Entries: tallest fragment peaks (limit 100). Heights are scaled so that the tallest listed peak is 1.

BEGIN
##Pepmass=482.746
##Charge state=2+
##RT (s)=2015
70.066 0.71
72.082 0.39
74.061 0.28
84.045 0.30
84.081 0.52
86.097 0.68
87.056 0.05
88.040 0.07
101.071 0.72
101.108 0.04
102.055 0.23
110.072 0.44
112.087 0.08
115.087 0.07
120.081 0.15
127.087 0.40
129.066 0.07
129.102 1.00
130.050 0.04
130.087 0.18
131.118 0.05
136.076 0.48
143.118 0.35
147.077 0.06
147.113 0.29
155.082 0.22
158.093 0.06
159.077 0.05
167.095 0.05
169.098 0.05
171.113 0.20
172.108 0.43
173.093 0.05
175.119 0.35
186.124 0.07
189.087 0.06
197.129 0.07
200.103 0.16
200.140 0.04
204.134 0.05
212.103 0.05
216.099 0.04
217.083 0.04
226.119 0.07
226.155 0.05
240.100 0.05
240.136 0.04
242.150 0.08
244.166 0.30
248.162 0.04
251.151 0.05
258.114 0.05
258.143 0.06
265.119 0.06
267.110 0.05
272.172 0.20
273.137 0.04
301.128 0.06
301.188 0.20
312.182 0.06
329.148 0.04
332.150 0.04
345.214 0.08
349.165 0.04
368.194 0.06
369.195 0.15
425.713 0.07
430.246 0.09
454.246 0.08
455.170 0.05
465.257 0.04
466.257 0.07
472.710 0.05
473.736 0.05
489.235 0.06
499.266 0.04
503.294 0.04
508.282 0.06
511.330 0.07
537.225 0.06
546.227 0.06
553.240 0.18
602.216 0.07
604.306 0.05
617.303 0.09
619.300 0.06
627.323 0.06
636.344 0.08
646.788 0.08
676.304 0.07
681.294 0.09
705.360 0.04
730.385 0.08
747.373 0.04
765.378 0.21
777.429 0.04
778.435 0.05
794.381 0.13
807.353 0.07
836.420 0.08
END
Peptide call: [Carbamidomethyl]-AAEQYTPK, probability 40%
Neutral mass: 963.477 Da
Explained peaks:
- imm(P), 70.066
- imm(T), 74.061
- imm(E-18), 84.045
- imm(K-17), 84.081
- a1, 101.071
- imm(K), 101.108
- imm(E), 102.055
- b1, 129.066
- y1-18, 129.102
- y1-17, 130.087
- imm(Y), 136.076
- y1, 147.113
- a2, 172.108
- b2, 200.103
- y2-18, 226.155
- y2, 244.166
- b3, 329.148
- y3, 345.214
- prec-18(2+), 473.736
- y4, 508.282
- y5, 636.344
- y6-18, 747.373
- y6, 765.378
- y7, 836.420

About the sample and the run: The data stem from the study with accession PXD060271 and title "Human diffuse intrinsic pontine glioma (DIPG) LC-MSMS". The sample comes from Homo sapiens. The protease used was trypsin. The peptide ions were fragmented by HCD; the mass spectrometer was Q Exactive HF.